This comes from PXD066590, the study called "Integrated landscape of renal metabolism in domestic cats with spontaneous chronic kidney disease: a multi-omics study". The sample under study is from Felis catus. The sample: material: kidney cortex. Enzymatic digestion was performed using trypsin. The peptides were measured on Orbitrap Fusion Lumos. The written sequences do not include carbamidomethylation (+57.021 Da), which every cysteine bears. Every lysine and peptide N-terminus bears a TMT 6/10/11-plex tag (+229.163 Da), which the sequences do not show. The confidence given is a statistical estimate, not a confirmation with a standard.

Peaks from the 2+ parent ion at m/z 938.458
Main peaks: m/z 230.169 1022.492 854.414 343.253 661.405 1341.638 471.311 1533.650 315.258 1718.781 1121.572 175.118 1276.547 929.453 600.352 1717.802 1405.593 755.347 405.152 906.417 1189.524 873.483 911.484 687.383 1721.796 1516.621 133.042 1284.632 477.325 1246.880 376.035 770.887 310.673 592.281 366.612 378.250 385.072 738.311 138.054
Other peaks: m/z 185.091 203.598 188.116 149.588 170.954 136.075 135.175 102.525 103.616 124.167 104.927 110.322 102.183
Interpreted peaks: Imm-C(cam) 133.042 | Imm-Y 136.075 | y1+ 175.118 | intact tag 230.169 | a1+ 315.258 | b1+ 343.253 | y3-NH3+ 405.152 | b2+ 471.311 | y5+ 592.281 | b3+ 600.352 | b4+ 687.383 | y6-NH3+ 738.311 | y6+ 755.347 | y7+ 854.414 | parent-H2O++ 929.453 | b7+ 1022.492 | b8+ 1121.572 | y10+ 1189.524 | y11+ 1276.547 | b9+ 1284.632 | b10+ 1341.638 | y12+ 1405.593 | y13-NH3+ 1516.621 | y13+ 1533.650
Rank 1: IQESYGDVYGICSR (0.99)
Modified residues: only the fixed ones; Share of listed intensity explained: 66%; Bonds covered: 9 of 13; Protein match: Calcium-transporting ATPase (ATP2B1, A0ABI7X7K9); Residues: 49-62; Organism: Felis catus; Order taken from the database: Y5-D7, I11-S13